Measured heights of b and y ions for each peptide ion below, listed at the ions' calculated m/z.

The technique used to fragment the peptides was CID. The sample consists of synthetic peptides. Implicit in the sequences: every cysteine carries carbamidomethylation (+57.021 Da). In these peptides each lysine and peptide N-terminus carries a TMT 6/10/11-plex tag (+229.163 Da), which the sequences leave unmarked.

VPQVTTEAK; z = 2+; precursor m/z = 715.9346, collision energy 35
329.24/42 = b1
376.28/6 = y1
426.29/1 = b2
447.31/16 = y2
551.82/12 = y8^2+
554.35/4 = b3
576.36/6 = y3
653.42/5 = b4
677.40/8 = y4
754.47/2 = b5
778.45/19 = y5
855.51/1 = b6
877.52/11 = y6
984.56/7 = b7
1005.58/1 = y7
1055.59/3 = b8
1102.63/100 = y8

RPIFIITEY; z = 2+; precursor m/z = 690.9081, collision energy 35
311.12/2 = y2
372.24/5 = b4^2+
386.27/6 = b1
412.17/5 = y3
428.78/20 = b5^2+
485.33/34 = b6^2+
525.26/1 = y4
535.85/37 = b7^2+
596.41/3 = b3
600.37/100 = b8^2+
638.34/3 = y5
743.48/6 = b4
785.41/1 = y6
856.56/17 = b5
969.64/32 = b6
995.54/2 = y8
1070.69/11 = b7
1199.73/4 = b8

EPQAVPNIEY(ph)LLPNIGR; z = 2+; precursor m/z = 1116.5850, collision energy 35
359.21/14 = b1
456.27/2 = b2
459.27/2 = y4
513.26/1 = y8^2+
556.32/33 = y5
584.32/12 = b3
655.36/32 = b4
669.40/9 = y6
691.35/1 = y11^2+
739.87/2 = y12^2+
754.43/70 = b5
782.49/4 = y7
824.93/1 = y14^2+
851.48/3 = b6
888.96/5 = y15^2+
937.48/9 = y16^2+
965.53/6 = b7
1025.52/11 = y8
1078.61/15 = b8
1154.56/4 = y9
1207.65/6 = b9
1267.64/6 = y10
1381.69/10 = y11
1450.68/3 = b10
1478.74/100 = y12
1563.77/6 = b11
1577.81/11 = y13
1648.85/7 = y14
1676.85/18 = b12
1776.90/4 = y15
1873.96/19 = y16
1887.95/1 = b14

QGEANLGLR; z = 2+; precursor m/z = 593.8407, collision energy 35
175.12/23 = y1
229.66/3 = y4^2+
286.68/3 = y5^2+
288.20/5 = y2
345.22/11 = y3
358.23/56 = b1
386.72/1 = y7^2+
415.25/13 = b2
458.31/15 = y4
544.29/86 = b3
572.35/49 = y5
615.33/16 = b4
643.39/84 = y6
729.37/66 = b5
772.43/10 = y7
829.45/100 = y8
842.46/52 = b6
899.48/69 = b7
1012.56/72 = b8

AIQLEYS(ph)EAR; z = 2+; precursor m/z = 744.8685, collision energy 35
246.16/31 = y2
301.21/13 = b1
375.20/13 = y3
414.29/15 = b2
538.23/1 = y8^2+
542.20/30 = y4
594.77/3 = y9^2+
655.43/24 = b4
705.26/100 = y5
784.48/57 = b5
834.30/1 = y6
947.39/28 = y7
1075.45/2 = y8
1114.54/5 = b7
1188.53/4 = y9
1243.58/5 = b8
1314.62/15 = b9

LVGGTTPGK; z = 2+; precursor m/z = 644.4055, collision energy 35
316.20/4 = y4^2+
343.25/58 = b1
376.28/42 = y1
423.75/1 = y7^2+
433.30/9 = y2
442.32/50 = b2
473.28/18 = y8^2+
499.34/26 = b3
530.35/100 = y3
556.37/21 = b4
631.40/28 = y4
657.41/20 = b5
732.45/11 = y5
758.46/43 = b6
789.47/22 = y6
846.49/77 = y7
855.51/2 = b7
912.54/12 = b8
945.56/73 = y8

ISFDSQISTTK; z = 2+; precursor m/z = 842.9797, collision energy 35
343.25/16 = b1
376.28/36 = y1
430.29/12 = b2
477.32/4 = y2
577.35/8 = b3
578.37/12 = y3
665.40/44 = y4
671.86/8 = y10^2+
692.38/100 = b4
778.49/48 = y5
779.41/24 = b5
906.55/4 = y6
907.47/24 = b6
993.58/84 = y7
1020.56/20 = b7
1107.59/8 = b8
1108.60/16 = y8
1255.67/8 = y9
1309.68/16 = b10
1342.71/32 = y10

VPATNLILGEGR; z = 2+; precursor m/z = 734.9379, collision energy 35
232.14/2 = y2
329.24/32 = b1
418.20/2 = y4
497.33/2 = b3
531.29/3 = y5
570.82/2 = y11^2+
644.37/2 = y6
757.46/1 = y7
825.50/4 = b6
871.50/2 = y8
938.59/5 = b7
972.55/3 = y9
1043.58/2 = y10
1051.67/4 = b8
1140.64/100 = y11
1237.74/5 = b10
1294.76/1 = b11